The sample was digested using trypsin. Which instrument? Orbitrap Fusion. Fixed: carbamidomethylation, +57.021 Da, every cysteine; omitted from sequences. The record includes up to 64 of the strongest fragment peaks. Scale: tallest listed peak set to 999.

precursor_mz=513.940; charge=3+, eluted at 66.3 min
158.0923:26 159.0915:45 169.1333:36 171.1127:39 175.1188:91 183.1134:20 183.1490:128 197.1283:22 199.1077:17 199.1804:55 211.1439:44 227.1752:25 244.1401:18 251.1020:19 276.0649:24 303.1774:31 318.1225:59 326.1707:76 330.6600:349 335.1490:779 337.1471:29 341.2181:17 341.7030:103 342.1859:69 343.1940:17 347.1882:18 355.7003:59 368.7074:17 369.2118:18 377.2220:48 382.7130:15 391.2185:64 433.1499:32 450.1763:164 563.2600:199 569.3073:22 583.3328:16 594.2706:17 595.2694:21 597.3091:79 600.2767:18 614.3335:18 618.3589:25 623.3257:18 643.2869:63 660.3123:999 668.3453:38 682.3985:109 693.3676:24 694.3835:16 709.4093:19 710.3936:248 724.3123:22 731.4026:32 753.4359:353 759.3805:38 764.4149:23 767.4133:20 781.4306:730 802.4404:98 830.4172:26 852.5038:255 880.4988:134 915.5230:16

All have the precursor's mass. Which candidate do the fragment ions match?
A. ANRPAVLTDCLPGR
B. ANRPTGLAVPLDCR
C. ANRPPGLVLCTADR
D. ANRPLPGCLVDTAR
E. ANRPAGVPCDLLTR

B; ANRPTGLAVPLDCR.

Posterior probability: 0.99
Labelled peaks: a2 158.0923, VP-CO internal 169.1333, GL internal 171.1127, y1 175.1188, PL-CO internal 183.1490, VP internal 197.1283, PT internal 199.1077, PL internal 211.1439, DC internal 276.0649, y2-NH3 318.1225, PLD internal 326.1707, y5++ 330.6600, y2 335.1490, GLAV internal 341.2181, b3 342.1859, b7-NH3++ 347.1882, b7++ 355.7003, PTGL internal 369.2118, b8++ 391.2185, y3-NH3 433.1499, y3 450.1763, y4 563.2600, b6 597.3091, y5-NH3 643.2869, y5 660.3123, a7 682.3985, b7-NH3 693.3676, b7 710.3936, a8 753.4359, y6 759.3805, b8 781.4306, y7 830.4172, a9 852.5038, b9 880.4988